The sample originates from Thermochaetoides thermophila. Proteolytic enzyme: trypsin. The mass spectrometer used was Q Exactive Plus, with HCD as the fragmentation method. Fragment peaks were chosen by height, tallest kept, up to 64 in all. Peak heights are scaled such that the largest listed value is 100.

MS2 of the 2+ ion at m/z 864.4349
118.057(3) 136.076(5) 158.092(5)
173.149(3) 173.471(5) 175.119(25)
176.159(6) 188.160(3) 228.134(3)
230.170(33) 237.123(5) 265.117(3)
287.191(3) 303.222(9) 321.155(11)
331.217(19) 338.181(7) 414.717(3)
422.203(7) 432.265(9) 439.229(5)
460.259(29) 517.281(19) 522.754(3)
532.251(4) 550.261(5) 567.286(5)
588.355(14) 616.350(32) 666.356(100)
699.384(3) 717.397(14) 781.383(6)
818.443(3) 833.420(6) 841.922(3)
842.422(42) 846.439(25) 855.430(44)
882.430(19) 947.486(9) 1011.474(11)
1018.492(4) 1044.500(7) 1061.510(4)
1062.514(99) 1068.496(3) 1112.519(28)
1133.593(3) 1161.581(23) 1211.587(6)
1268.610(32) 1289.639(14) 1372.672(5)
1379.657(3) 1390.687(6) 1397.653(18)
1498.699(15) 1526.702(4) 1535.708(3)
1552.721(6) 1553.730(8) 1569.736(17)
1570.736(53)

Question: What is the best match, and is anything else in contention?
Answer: {"(tmt)-TEGVTETDVQTYR": 0.99}

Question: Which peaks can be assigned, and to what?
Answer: 175.119 y1 | 338.181 y2 | 439.229 y3 | 567.286 y4 | 666.356 y5 | 781.383 y6 | 882.430 y7 | 1011.474 y8 | 1112.519 y9 | 1211.587 y10 | 1268.610 y11 | 1397.653 y12 | 331.217 b1 | 460.259 b2 | 517.281 b3 | 616.350 b4 | 717.397 b5 | 846.439 b6 | 947.486 b7 | 1062.514 b8 | 1161.581 b9 | 1289.639 b10 | 1390.687 b11 | 158.092 y1-NH3 | 321.155 y2-NH3 | 422.203 y3-NH3 | 550.261 y4-NH3 | 699.384 b5-H2O | 1044.500 b8-H2O | 1372.672 b11-H2O | 303.222 a1 | 432.265 a2 | 588.355 a4 | 818.443 a6 | 1133.593 a9 | 855.430 precursor-H2O++ | 228.134 int(VQ) | 237.123 int(TY-CO) | 265.117 int(TY) | 136.076 immonium Y | 230.170 whole tag

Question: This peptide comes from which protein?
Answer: Lactoylglutathione lyase (CTHT_0043200, G0SAR3, Chaetomium thermophilum), residues 158 to 170.